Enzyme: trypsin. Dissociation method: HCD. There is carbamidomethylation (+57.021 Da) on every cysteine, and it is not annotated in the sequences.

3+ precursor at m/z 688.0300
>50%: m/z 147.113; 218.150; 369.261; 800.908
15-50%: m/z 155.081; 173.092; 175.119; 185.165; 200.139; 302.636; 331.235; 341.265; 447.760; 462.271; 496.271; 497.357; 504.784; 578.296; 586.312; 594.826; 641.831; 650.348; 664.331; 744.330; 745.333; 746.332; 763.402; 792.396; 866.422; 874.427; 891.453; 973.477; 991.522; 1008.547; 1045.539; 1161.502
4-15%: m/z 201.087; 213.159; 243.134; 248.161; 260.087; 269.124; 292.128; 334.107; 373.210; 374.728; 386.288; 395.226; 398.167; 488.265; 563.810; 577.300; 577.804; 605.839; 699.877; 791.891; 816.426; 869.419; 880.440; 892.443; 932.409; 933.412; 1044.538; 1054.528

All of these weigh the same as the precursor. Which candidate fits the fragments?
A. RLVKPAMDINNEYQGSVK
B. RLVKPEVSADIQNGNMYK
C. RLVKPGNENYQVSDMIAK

Option C. Tally of matched b and y ions: 3 for A, 3 for B and 19 for C.

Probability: 99%
Matched peaks: y1 147.11 | PG internal 155.08 | LV-CO internal 185.17 | y2-H2O 200.14 | LV internal 213.16 | y2 218.15 | PGN internal 269.12 | YQ internal 292.13 | y3 331.24 | SDM internal 334.11 | a3 341.27 | b3 369.26 | b7-NH3^2 374.73 | PGNE internal 398.17 | b8^2 447.76 | y4 462.27 | b9-NH3^2 496.27 | b4 497.36 | b9^2 504.78 | y5 577.30 | b10-NH3^2 577.80 | b10^2 586.31 | b11-NH3^2 641.83 | b11^2 650.35 | y6 664.33 | b12^2 699.88 | y7 763.40 | b14-H2O^2 791.89 | b14-NH3^2 792.40 | b14^2 800.91 | b15^2 866.42 | y8-NH3 874.43 | y8 891.45 | b9-NH3 991.52 | b9 1008.55 | y9 1054.53